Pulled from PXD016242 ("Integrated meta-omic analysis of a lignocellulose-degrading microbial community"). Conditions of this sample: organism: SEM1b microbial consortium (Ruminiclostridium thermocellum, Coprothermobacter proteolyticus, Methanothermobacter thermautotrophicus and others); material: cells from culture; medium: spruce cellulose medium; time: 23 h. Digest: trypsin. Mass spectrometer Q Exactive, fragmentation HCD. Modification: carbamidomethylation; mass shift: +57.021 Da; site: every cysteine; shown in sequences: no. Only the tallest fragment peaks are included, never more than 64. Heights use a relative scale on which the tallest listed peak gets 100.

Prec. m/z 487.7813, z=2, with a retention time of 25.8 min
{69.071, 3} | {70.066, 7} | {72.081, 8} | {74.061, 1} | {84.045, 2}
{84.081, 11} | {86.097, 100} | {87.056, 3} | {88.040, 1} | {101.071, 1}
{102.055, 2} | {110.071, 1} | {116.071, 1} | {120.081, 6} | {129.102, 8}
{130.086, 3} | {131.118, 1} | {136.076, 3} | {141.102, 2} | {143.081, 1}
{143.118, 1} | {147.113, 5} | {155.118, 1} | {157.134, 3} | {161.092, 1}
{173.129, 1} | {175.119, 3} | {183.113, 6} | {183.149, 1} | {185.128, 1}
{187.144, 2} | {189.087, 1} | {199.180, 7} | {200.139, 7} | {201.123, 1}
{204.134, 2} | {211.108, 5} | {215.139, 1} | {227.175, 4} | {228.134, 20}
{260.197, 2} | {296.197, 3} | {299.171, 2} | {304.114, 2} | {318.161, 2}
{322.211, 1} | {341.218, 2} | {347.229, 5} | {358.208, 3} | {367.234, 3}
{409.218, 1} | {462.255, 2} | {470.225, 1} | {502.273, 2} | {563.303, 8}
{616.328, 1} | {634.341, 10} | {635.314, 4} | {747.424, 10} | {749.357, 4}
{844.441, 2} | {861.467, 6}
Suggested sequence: INLATDSLK
Match probability: 0.99
Formula: C42H75N11O15
Calculated mass: 973.5444 Da
Error: +3.7 ppm
Organism: Tepidanaerobacter acetatoxydans
Measured neutral mass: 973.548 Da
Annotation:
L/I immonium	86.097
b_2	228.134
K-NH3 immonium	84.081
y_6	634.341
y_7	747.424
y_1-H2O	129.102
y_5	563.303
a_2	200.139
y_8	861.467
internal-SL-H2O	183.113
y_1	147.113
b_2-NH3	211.108
y_3	347.229
N immonium	87.056
y_1-NH3	130.086
internal-LA-CO	157.134
y_8-NH3	844.441
y_2	260.197
y_4	462.255
b_3	341.218
internal-TDS	304.114
internal-NLA	299.171
T immonium	74.061
internal-SL-CO	173.129
D immonium	88.040
internal-SL	201.123
y_6-H2O	616.328
internal-LA	185.128